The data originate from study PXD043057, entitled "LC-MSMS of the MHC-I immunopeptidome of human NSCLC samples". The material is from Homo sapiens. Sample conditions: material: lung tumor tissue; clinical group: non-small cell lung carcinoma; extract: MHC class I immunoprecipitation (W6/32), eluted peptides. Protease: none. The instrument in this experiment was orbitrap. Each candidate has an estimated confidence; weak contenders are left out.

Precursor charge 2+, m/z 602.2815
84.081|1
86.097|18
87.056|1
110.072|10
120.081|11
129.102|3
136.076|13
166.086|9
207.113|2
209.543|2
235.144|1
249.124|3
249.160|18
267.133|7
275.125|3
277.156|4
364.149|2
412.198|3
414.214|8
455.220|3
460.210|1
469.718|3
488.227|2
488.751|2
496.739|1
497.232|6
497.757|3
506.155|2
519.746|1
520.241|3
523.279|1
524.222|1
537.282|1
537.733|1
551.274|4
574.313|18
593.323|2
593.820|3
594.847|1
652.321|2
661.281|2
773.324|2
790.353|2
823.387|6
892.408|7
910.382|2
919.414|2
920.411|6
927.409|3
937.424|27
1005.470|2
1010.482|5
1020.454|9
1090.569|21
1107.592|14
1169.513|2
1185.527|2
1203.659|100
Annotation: y1 = 166.086 | y2 = 267.133 | y7 = 790.353 | y8 = 927.409 | b2 = 277.156 | b3 = 414.214 | b4 = 551.274 | b5 = 652.321 | b7 = 823.387 | b7(2+) = 412.198 | b8 = 937.424 | b9(2+) = 519.746 | y2-H2O = 249.124 | y3-NH3 = 364.149 | y7-NH3 = 773.324 | y8-NH3 = 910.382 | b8-H2O = 919.414 | b8-NH3 = 920.411 | b8-H2O(2+) = 460.210 | a2 = 249.160 | a4 = 523.279 | int. HH = 275.125 | imm(L/I) = 86.097 | imm(N) = 87.056 | imm(H) = 110.072 | imm(F) = 120.081 | imm(Y) = 136.076
Likeliest peptide: IYHHTGNNTF (0.99)
Modified residues: none
Chemical formula: C54H74N16O16
Precursor error: +1.3 ppm
Intensity explained: 43%
Backbone bonds with an ion: 7 of 9
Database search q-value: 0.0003
Source protein: Protein enabled homolog (ENAH, Q8N8S7)
Order not fixed by the main ion series: I1-Y2, G6-N7